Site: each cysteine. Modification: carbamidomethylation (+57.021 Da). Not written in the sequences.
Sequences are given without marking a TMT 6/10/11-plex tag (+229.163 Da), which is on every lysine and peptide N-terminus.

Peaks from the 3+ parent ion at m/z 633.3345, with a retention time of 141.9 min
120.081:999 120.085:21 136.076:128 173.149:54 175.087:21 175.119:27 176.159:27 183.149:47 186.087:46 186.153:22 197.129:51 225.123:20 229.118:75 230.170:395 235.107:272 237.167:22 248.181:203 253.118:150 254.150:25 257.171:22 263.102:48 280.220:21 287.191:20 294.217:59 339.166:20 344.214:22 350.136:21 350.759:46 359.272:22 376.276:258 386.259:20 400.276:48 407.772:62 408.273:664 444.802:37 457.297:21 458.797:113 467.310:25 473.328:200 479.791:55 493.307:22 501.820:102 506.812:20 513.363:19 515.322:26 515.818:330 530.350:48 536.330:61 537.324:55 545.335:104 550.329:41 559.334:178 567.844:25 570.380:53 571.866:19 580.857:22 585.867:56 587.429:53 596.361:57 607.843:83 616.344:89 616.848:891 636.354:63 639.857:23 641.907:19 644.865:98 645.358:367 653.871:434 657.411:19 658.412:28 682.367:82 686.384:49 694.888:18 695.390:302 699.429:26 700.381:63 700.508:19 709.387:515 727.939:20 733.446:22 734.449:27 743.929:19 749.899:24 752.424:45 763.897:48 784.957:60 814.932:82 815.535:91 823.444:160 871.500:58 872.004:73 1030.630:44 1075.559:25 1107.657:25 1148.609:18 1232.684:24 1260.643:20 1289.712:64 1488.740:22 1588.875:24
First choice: KLDTNSDGQLDFS
Conf.: confident
Modifications: only the fixed ones
Elemental formula: C76[13C]8H134N18[15N]2O29
Matched intensity: 60%
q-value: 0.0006
Species: Homo sapiens
Measured neutral mass: 1896.982 Da
Specificity: one end was not made by the enzyme
Order taken from the database: L10-D11, F12-S13
Assignments:
| m/z | ion |
|---|---|
| 120.081 | Imm-F |
| 186.087 | internal-GQ |
| 229.118 | internal-LD |
| 230.170 | intact tag |
| 235.107 | y2-H2O |
| 253.118 | y2 |
| 263.102 | internal-DF |
| 294.217 | b1^2 |
| 350.136 | y3-H2O |
| 350.759 | b2^2 |
| 408.273 | b3^2 |
| 458.797 | b4^2 |
| 506.812 | b5-H2O^2 |
| 515.818 | b5^2 |
| 550.329 | b6-H2O^2 |
| 559.334 | b6^2 |
| 587.429 | b1 |
| 607.843 | b7-H2O^2 |
| 616.848 | b7^2 |
| 636.354 | b8-H2O^2 |
| 645.358 | b8^2 |
| 700.381 | b9-H2O^2 |
| 700.508 | b2 |
| 709.387 | b9^2 |
| 814.932 | b11-NH3^2 |
| 815.535 | b3 |
| 823.444 | b11^2 |
| 1030.630 | b5 |
| 1232.684 | b7 |
| 1289.712 | b8 |

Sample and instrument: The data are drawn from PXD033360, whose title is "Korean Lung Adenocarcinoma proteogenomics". Taxonomy: Homo sapiens. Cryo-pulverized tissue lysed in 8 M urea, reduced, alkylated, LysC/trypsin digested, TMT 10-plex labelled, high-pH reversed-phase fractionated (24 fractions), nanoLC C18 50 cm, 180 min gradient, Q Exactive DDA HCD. Conditions of this sample: material: lung tissue; clinical group: never-smoker lung adenocarcinoma without EGFR or ALK alteration; extract: tryptic peptides, high-pH reversed-phase fraction, global proteome; fraction: 16. The proteins had been digested by trypsin. Fragmentation: HCD; instrument: Q Exactive.